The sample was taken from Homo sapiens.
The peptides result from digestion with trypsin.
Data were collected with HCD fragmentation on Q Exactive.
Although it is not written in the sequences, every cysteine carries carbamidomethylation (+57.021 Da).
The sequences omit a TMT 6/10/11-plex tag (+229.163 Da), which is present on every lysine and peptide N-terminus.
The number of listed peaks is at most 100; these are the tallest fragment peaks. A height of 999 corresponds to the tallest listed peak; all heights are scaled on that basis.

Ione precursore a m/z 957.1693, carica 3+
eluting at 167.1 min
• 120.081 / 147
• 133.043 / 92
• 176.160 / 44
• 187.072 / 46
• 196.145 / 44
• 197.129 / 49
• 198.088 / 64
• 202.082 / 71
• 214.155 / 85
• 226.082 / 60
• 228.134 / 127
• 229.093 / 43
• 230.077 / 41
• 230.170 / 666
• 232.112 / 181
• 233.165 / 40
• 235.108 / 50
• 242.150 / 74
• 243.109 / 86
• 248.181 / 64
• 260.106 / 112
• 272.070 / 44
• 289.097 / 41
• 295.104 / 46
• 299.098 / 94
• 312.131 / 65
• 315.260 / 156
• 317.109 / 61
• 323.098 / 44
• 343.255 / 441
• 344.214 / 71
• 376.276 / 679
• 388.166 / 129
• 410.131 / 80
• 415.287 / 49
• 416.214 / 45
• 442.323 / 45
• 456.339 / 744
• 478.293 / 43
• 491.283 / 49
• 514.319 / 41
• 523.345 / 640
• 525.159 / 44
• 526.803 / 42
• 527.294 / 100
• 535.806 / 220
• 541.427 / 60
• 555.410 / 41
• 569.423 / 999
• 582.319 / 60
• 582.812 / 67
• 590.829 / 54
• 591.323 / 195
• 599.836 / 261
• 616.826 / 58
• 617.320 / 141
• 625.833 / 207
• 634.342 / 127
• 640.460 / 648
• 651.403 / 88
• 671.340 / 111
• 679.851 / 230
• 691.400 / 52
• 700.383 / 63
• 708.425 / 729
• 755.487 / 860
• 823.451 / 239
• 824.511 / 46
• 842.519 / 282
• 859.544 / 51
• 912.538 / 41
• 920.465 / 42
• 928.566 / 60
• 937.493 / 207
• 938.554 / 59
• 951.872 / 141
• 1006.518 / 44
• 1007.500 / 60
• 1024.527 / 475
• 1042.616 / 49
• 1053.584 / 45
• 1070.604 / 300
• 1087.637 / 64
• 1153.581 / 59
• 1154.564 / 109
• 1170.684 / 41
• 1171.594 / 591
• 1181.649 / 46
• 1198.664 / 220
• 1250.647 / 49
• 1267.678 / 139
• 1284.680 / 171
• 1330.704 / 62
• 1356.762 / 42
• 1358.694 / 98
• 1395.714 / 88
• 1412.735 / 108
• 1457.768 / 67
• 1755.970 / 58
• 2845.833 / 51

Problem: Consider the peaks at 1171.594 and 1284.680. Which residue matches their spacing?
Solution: Observed 113.086, residue mass 113.084, matched to leucine or isoleucine (L/I).

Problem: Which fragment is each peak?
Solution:
120.08	imm(F)
133.04	imm(C(cam))
187.07	AD internal
202.08	SN internal
214.16	QI-CO internal
228.13	VQ internal
229.09	NN internal
230.08	ND internal
230.17	whole tag
232.11	CV-CO internal
235.11	FS internal
242.15	QI internal
243.11	NQ internal
260.11	CV internal
289.10	QC internal
299.10	DSN-H2O internal
315.26	a(1)
317.11	DSN internal
343.26	b(1)
376.28	y(1)
388.17	QCV internal
456.34	b(2)
523.35	y(2)
541.43	a(3)
569.42	b(3)
640.46	b(4)
651.40	y(3)
691.40	y(4)-NH3
708.43	y(4)
755.49	b(5)
823.45	y(5)
824.51	b(6)-H2O
842.52	b(6)
920.47	y(6)-NH3
937.49	y(6)
938.55	b(7)-H2O
1006.52	y(7)-H2O
1007.50	y(7)-NH3
1024.53	y(7)
1042.62	a(8)
1053.58	b(8)-NH3
1070.60	b(8)
1153.58	y(8)-H2O
1154.56	y(8)-NH3
1171.59	y(8)
1198.66	b(9)
1284.68	y(9)
1330.70	a(10)
1358.69	b(10)
1395.71	y(10)-NH3
1412.74	y(10)
1457.77	b(11)

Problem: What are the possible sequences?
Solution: ILIADSNNQCVQIFSNDGQFK - almost certain, 99%